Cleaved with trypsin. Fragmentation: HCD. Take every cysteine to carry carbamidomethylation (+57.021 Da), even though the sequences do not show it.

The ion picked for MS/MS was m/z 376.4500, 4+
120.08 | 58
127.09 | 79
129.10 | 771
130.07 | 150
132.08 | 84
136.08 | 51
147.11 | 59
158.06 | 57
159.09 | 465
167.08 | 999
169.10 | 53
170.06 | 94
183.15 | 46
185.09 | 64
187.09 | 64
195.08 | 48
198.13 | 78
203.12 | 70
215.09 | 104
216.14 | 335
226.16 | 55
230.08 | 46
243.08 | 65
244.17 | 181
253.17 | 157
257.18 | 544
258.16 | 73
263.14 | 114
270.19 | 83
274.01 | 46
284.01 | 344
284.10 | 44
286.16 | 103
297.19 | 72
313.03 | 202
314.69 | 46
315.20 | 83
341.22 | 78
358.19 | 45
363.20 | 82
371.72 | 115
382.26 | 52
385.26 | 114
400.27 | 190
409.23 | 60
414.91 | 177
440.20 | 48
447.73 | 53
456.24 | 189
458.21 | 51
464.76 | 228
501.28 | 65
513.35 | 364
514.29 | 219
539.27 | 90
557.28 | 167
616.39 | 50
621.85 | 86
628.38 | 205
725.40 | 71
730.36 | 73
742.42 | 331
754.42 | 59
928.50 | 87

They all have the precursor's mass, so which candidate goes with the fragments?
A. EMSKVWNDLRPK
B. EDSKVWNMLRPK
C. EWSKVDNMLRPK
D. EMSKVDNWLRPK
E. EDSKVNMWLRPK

Selected: A, EMSKVWNDLRPK.

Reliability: 0.90
Ion assignments: 129.10: y1-H2O, 257.18: y4^2, 159.09: imm(W), 513.35: y4, 216.14: int. SK, 742.42: y6, 464.76: y7^2, 514.29: y8^2, 628.38: y5, 400.27: y3, 456.24: y7-NH3^2, 244.17: y2, 414.91: y10^3, 557.28: b5-H2O, 371.72: y6^2, 286.16: int. VW, 928.50: y7, 621.85: y10^2, 315.20: int. SKV, 270.19: int. LR, 363.20: y6-NH3^2, 198.13: int. SK-H2O, 258.16: int. VW-CO, 297.19: int. SKV-H2O, 725.40: y6-NH3, 501.28: int. SKVW, 243.08: b2-H2O, 147.11: y1, 226.16: y2-H2O, 382.26: y3-H2O, 458.21: b4-H2O, 314.69: y5^2, 230.08: int. ND